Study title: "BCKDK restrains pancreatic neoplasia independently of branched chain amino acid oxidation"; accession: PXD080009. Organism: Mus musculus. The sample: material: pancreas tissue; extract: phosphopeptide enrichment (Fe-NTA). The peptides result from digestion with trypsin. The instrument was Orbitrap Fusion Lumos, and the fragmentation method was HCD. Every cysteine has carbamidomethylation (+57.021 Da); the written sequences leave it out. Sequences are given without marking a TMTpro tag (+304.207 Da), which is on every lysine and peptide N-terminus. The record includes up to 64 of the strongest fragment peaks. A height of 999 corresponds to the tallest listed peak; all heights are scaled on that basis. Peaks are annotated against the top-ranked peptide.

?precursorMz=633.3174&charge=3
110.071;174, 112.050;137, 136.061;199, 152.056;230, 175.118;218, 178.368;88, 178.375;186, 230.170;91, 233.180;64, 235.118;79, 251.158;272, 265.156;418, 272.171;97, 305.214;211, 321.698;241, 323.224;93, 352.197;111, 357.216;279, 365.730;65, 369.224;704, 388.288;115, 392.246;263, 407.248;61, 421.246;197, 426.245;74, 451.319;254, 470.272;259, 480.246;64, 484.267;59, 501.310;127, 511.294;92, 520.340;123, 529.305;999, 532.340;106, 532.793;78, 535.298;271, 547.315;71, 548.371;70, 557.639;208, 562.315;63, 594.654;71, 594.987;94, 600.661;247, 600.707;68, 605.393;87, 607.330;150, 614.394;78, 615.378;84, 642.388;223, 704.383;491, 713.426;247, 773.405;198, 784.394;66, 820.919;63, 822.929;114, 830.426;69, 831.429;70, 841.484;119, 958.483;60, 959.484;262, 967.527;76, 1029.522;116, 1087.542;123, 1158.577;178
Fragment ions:
mz,ion
175.118,y1 +R
272.171,y2 +P
369.224,y3 +P
470.272,y4 +T
607.330,y5 +H
704.383,y6 +P
392.246,b1 +S
529.305,b2 +H
265.156,b2^2
642.388,b3 +I
321.698,b3^2
713.426,b4 +A
357.216,b4^2
841.484,b5 +Q
421.246,b5^2
352.197,y3-NH3
773.405,y7-H3PO4
959.484,y8-H3PO4
480.246,y8-H3PO4^2
1087.542,y9-H3PO4
1158.577,y10-H3PO4
511.294,b2-H2O
501.310,a2
614.394,a3
600.661,prec-H3PO4^3
235.118,PH internal
110.071,imm(H)
305.214,intact tag
Potential peptides:
* SHIAQWS(ph)PHTPPR (confident)
Calculated monoisotopic mass: 1896.9321 Da | Intensity explained: 63% | Bonds covered: 11 of 12 | Neutral mass: 1896.930 Da | Order not shown by the fragments: W6-S7